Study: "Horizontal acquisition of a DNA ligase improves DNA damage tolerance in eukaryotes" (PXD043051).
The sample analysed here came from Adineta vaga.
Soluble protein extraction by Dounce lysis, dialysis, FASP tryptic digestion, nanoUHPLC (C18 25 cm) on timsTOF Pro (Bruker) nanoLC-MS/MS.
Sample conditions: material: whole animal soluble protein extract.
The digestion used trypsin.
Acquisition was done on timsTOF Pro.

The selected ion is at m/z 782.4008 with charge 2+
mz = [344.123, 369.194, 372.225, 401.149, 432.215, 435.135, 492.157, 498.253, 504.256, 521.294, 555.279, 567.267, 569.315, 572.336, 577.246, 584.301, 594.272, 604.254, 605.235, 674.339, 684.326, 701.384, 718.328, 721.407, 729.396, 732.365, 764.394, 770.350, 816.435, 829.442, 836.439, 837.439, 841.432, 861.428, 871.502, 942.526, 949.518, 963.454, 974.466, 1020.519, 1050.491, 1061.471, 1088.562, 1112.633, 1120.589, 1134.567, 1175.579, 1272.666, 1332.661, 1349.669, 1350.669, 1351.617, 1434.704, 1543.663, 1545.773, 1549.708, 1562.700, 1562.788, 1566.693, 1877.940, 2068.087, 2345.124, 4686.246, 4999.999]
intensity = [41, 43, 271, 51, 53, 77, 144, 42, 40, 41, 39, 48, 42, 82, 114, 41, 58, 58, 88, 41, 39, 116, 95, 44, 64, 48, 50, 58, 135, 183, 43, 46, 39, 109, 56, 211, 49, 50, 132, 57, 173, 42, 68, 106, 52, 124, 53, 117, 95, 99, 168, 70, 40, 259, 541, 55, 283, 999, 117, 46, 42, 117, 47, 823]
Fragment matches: y4 (372.225), y6 (572.336), y7 (701.384), y8 (829.442), y9 (942.526), y11 (1112.633), y12 (1272.666), b3-17 (435.135), b4-17 (492.157), b5-18 (604.254), b5-17 (605.235), b6-17 (718.328), b9-18 (1061.471)
Suggested sequence: QYC(cam)GILQESLPGAK (confident)
Calculated mass: 1562.7763 Da | Precursor mass error: +6.9 ppm | Explained intensity: 21% | Stretches of unproven order: Q1-Y2, G4-I5, S9-L10, P11-K14